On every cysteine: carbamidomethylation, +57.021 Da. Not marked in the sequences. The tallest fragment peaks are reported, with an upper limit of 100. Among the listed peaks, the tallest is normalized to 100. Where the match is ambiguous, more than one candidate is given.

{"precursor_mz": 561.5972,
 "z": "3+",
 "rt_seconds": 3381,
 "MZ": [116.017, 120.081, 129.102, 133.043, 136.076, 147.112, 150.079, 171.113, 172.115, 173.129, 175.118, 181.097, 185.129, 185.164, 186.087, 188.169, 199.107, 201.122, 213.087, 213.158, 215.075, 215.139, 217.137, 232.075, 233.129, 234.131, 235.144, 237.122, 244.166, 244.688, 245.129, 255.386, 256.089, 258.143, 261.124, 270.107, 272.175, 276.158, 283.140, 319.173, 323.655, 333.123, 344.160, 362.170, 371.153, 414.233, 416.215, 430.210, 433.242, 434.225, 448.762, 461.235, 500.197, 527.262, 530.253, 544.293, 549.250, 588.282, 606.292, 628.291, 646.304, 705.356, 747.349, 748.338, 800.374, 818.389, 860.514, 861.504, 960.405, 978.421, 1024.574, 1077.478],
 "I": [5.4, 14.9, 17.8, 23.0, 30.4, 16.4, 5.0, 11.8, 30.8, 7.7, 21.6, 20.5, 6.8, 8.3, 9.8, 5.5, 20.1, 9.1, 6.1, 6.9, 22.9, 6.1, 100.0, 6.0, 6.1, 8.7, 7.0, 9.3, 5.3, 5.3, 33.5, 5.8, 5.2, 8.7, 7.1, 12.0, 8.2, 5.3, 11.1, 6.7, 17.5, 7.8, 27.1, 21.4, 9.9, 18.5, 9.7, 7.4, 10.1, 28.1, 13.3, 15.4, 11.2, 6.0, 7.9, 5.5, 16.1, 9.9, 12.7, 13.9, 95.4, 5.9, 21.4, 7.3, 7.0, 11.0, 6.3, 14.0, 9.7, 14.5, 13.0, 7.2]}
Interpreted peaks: y1+ +K = 147.112, y2+ +E = 276.158, y4+ +GT = 434.225, y5+ +D = 549.250, y6+ +P = 646.304, y6++ = 323.655, y7+ +T = 747.349, y8+ +A = 818.389, y9+ +C = 978.421, y10+ +V = 1077.478, b2+ +ML = 245.129, b5+ +PTY = 606.292, b6+ +V = 705.356, y1-H2O+ = 129.102, y2-H2O+ = 258.143, y4-H2O+ = 416.215, y6-H2O+ = 628.291, y8-H2O+ = 800.374, y9-H2O+ = 960.405, y10-H2O++ = 530.253, b5-H2O+ = 588.282, a2+ = 217.137, internal PT-CO = 171.113, internal PT-H2O = 181.097, internal PT = 199.107, internal PD = 213.087, internal CA = 232.075, internal PDG = 270.107, internal CAT = 333.123, internal PTY-H2O = 344.160, internal PTY = 362.170, internal TPDG = 371.153, internal PTYV = 461.235, internal PDGTE = 500.197, immonium C(cam) = 133.043, immonium Y = 136.076
Match: MLPTYVCATPDGTEK
Probability correct: 99%
Alternative assignments: -
Mods: only the fixed ones
Monoisotopic mass: 1681.7691 Da
Mass error: +0.4 ppm
Share of listed intensity explained: 67%
Backbone bonds with an ion: 10 of 14
Measured neutral mass: 1681.770 Da

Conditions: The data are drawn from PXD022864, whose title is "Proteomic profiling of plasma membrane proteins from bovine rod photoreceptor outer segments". Species in the dataset: Bos taurus and Mus musculus. Experimental condition: material: retina serial section; section number: 5. Digestion enzyme: trypsin. Instrument: Q Exactive HF (fragmentation by HCD).